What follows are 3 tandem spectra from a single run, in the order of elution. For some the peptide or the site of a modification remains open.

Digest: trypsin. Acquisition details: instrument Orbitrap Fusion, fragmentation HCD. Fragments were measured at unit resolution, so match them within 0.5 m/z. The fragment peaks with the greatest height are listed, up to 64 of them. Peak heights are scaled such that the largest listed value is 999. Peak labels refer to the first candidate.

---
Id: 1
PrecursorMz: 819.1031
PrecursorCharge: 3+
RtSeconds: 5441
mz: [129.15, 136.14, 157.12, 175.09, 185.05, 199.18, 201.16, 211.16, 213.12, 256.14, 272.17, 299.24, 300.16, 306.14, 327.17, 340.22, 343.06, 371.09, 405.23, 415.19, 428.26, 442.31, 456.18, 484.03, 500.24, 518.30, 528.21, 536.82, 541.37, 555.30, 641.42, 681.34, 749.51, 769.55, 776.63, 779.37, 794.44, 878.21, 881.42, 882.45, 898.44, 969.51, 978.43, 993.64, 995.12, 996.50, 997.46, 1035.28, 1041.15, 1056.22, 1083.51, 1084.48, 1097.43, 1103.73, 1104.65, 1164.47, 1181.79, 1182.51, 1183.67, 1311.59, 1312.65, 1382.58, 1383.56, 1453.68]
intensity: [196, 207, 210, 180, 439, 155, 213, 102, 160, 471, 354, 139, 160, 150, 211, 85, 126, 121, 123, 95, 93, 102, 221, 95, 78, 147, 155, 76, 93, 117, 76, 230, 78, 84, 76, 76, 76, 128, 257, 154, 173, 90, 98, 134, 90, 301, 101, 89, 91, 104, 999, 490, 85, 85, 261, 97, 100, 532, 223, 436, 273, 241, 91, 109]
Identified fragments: -
What it could be: unidentified
Measured neutral mass: 2454.287 Da

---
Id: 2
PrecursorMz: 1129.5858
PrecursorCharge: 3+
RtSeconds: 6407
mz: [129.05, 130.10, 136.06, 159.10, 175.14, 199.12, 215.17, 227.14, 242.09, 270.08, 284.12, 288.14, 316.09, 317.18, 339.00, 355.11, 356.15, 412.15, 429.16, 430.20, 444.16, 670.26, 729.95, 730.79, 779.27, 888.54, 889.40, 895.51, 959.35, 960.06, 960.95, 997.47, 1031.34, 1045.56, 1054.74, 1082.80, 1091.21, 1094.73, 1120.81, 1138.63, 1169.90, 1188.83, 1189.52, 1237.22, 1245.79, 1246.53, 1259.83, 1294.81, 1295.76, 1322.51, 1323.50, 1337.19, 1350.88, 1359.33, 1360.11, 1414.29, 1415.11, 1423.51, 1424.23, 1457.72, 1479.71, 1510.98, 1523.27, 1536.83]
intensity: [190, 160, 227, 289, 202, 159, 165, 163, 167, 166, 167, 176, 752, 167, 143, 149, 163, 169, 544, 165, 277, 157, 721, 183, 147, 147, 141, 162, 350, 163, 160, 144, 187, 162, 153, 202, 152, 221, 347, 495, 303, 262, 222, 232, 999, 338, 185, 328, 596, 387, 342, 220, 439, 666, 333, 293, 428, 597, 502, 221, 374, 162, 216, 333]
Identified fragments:
175.14	y1 +R
444.16	y3 +LR
1094.73	y19^2+
1188.83	y21^2+ +TS
1245.79	y22^2+ +N
1359.33	y24^2+ +QV
1423.51	y25^2+ +Q
1479.71	y26^2+ +L
316.09	b2 +WE
429.16	b3 +L
215.17	b3^2+
670.26	b5 +LQ
1415.11	b25^2+
288.14	a2
136.06	imm Y
159.10	imm W
430.20	b3 isotope
What it could be:
1. WELLQQVNTSTGTNNLEPLLENYIGDLRR (prob. 90%)
Molecular formula: C148H236N42O49
Error: +2.6 ppm
Measured neutral mass: 3385.736 Da

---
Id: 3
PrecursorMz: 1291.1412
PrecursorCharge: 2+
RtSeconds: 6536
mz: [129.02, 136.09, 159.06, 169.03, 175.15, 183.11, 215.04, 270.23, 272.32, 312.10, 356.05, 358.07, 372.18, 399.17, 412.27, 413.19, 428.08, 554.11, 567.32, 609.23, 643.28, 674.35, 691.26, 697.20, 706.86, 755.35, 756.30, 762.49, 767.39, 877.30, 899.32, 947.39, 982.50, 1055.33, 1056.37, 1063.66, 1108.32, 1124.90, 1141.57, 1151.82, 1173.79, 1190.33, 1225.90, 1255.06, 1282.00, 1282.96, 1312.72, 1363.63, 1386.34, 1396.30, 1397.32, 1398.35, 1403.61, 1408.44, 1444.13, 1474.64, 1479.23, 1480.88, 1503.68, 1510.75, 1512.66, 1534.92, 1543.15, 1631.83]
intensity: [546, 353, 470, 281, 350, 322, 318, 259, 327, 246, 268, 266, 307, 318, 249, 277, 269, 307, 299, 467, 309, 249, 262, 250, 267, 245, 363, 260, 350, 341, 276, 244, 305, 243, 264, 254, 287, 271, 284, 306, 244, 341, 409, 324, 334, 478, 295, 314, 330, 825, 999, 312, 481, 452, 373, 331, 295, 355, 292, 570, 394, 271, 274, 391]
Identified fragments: -
What it could be: no reliable match
Measured neutral mass: 2580.268 Da